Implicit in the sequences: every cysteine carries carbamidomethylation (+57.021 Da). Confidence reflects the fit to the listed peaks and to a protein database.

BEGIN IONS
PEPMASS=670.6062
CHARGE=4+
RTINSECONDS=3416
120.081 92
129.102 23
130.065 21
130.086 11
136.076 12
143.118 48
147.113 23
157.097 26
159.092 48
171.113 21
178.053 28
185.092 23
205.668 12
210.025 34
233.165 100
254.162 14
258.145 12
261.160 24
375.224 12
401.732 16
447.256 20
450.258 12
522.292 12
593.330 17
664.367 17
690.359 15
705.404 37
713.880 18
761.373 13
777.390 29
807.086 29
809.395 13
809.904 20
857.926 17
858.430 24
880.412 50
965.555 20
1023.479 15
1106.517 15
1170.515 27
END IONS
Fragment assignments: y1 +K at 147.113 | y9 at 761.373 | y10 +P at 858.430 | y17 2+ at 809.395 | y18 2+ +P at 857.926 | y25 3+ at 807.086 | b2 +FI at 261.160 | b9 at 965.555 | y1-H2O at 129.102 | y1-NH3 at 130.086 | a2 at 233.165 | int. SVA at 258.145 | imm F at 120.081 | y17 2+ isotope at 809.904
Peptide: FIPRPPSVAPPPMVAEIPSAGTGPGSK and a sodium ion in place of a proton (+21.982 Da), position not fixed by the fragments
Probability: 0.40
Alternatives: other (0.60)
Precursor neutral mass: 2678.396 Da

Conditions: Sample organism: Homo sapiens. Experimental condition: material: oocyte (single cell); time: germinal vesicle stage; treatment: none (immature). Proteins were proteolysed with trypsin. Instrument: Q Exactive HF; fragmentation: HCD.